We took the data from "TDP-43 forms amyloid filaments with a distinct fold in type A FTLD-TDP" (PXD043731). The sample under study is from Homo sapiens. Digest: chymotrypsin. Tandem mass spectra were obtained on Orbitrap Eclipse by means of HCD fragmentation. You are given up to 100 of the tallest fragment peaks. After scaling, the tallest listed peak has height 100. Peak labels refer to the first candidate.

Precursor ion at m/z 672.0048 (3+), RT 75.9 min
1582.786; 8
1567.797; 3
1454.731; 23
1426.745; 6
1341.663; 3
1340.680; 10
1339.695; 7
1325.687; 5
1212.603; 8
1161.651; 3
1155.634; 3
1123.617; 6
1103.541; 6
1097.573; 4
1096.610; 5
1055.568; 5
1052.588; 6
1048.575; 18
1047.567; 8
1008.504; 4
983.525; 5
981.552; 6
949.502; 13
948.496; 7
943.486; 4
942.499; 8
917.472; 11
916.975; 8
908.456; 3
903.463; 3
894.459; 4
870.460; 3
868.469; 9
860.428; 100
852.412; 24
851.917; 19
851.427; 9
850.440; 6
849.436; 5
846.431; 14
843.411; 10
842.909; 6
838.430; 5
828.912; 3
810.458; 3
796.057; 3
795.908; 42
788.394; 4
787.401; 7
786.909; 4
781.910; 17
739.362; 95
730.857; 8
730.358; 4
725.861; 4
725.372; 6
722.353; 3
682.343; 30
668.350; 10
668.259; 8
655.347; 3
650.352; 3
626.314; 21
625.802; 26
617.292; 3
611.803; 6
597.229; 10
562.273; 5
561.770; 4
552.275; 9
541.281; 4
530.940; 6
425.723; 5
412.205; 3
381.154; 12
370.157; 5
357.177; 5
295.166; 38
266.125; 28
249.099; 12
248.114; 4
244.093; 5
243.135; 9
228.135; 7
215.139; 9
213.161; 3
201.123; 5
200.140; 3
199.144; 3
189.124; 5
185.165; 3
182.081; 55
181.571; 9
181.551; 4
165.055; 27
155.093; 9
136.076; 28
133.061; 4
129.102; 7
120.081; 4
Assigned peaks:
| m/z | ion |
|---|---|
| 136.076 | imm(Y) |
| 182.081 | y1 |
| 200.140 | IN-CO internal |
| 215.139 | LE-CO internal |
| 228.135 | IN internal |
| 243.135 | LE internal |
| 244.093 | QD internal |
| 248.114 | b2-H2O |
| 249.099 | b2-NH3 |
| 266.125 | b2 |
| 295.166 | y2 |
| 357.177 | NLE internal |
| 370.157 | b7++ |
| 381.154 | b3 |
| 561.770 | b10++ |
| 562.273 | b10++ isotope |
| 597.229 | b5 |
| 617.292 | b11-NH3++ |
| 625.802 | b11++ |
| 668.259 | b6 |
| 682.343 | b12++ |
| 730.358 | b13-H2O++ |
| 730.857 | b13-NH3++ |
| 739.362 | b13++ |
| 786.909 | b14-H2O++ |
| 787.401 | b14-NH3++ |
| 795.908 | b14++ |
| 851.427 | b15-H2O++ |
| 851.917 | b15-NH3++ |
| 852.412 | b15-NH3++ isotope |
| 860.428 | b15++ |
| 908.456 | b16-NH3++ |
| 916.975 | b16++ |
| 917.472 | b16++ isotope |
| 1048.575 | y8 |
Possible sequences: {"HQDSEAAINRQINLELY": "99%"}
Modifications: none
Mass error: +0.5 ppm
Intensity explained: 60%
Backbone bonds with an ion: 13 of 16
Observed mass: 2012.993 Da